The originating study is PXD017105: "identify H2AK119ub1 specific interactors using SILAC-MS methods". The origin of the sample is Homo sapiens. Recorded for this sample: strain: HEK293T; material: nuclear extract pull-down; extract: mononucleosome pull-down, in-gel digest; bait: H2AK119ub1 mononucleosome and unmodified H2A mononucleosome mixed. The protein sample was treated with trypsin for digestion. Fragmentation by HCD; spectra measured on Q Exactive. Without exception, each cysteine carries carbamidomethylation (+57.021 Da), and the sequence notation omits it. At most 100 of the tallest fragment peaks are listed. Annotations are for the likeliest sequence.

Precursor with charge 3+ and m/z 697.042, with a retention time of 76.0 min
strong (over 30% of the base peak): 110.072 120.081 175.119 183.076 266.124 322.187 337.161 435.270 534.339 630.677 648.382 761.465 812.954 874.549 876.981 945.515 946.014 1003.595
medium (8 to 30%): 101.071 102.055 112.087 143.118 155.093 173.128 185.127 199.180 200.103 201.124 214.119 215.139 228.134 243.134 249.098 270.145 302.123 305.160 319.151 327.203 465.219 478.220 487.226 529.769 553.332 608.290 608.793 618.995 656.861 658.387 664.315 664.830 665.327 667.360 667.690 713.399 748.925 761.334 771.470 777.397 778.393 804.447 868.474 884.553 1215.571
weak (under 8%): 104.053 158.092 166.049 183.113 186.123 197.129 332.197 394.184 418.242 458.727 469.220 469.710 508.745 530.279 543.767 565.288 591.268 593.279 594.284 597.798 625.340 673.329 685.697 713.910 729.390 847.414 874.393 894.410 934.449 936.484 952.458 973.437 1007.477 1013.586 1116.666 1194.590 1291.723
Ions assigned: no ion series assigned
Putative peptide: no confident match
Precursor neutral mass: 2088.104 Da